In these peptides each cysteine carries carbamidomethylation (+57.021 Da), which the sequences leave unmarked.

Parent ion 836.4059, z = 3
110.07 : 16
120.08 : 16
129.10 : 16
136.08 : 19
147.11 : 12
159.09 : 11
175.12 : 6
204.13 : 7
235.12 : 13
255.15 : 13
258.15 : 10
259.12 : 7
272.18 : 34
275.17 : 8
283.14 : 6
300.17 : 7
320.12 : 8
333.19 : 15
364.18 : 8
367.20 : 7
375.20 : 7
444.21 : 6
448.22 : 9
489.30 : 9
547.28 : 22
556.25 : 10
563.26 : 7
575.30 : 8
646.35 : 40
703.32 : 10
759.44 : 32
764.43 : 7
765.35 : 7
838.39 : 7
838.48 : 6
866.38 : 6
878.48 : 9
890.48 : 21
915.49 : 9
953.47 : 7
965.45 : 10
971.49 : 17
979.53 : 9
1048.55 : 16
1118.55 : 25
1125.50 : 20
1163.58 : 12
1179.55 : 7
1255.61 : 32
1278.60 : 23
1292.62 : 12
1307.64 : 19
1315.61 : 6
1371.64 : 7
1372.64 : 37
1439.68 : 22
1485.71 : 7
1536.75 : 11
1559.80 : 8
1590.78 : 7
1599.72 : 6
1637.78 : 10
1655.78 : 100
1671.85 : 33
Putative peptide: EGKEPGQGVAYLDDGTMIVVDTGR
Probability correct: 0.99
Elemental formula: C106H171N29O39S; Precursor error: -2.0 ppm; Matched intensity: 28%; Cleavages seen: 12 of 23; Precursor neutral mass: 2506.196 Da
Marked peaks:
110.07 : 16 [?]
120.08 : 16 [?]
129.10 : 16 [?]
136.08 : 19 [imm. Y]
147.11 : 12 [?]
159.09 : 11 [?]
175.12 : 6 [y1]
204.13 : 7 [?]
235.12 : 13 [?]
255.15 : 13 [?]
258.15 : 10 [?]
259.12 : 7 [?]
272.18 : 34 [?]
275.17 : 8 [?]
283.14 : 6 [internal PGQ]
300.17 : 7 [?]
320.12 : 8 [?]
333.19 : 15 [y3]
364.18 : 8 [?]
367.20 : 7 [?]
375.20 : 7 [?]
444.21 : 6 [b4]
448.22 : 9 [y4]
489.30 : 9 [?]
547.28 : 22 [y5]
556.25 : 10 [?]
563.26 : 7 [?]
575.30 : 8 [?]
646.35 : 40 [y6]
703.32 : 10 [?]
759.44 : 32 [y7]
764.43 : 7 [?]
765.35 : 7 [b8-H2O]
838.39 : 7 [?]
838.48 : 6 [?]
866.38 : 6 [b17-NH3^2]
878.48 : 9 [?]
890.48 : 21 [y8]
915.49 : 9 [?]
953.47 : 7 [b10]
965.45 : 10 [?]
971.49 : 17 [?]
979.53 : 9 [?]
1048.55 : 16 [y10]
1118.55 : 25 [?]
1125.50 : 20 [?]
1163.58 : 12 [y11]
1179.55 : 7 [?]
1255.61 : 32 [?]
1278.60 : 23 [y12]
1292.62 : 12 [?]
1307.64 : 19 [?]
1315.61 : 6 [?]
1371.64 : 7 [?]
1372.64 : 37 [?]
1439.68 : 22 [?]
1485.71 : 7 [?]
1536.75 : 11 [y14-H2O]
1559.80 : 8 [?]
1590.78 : 7 [?]
1599.72 : 6 [b16-H2O]
1637.78 : 10 [?]
1655.78 : 100 [?]
1671.85 : 33 [?]

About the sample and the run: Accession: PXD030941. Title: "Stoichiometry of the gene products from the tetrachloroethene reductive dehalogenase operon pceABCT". Proteins were cut into peptides with trypsin. Acquired on Orbitrap Exploris 480.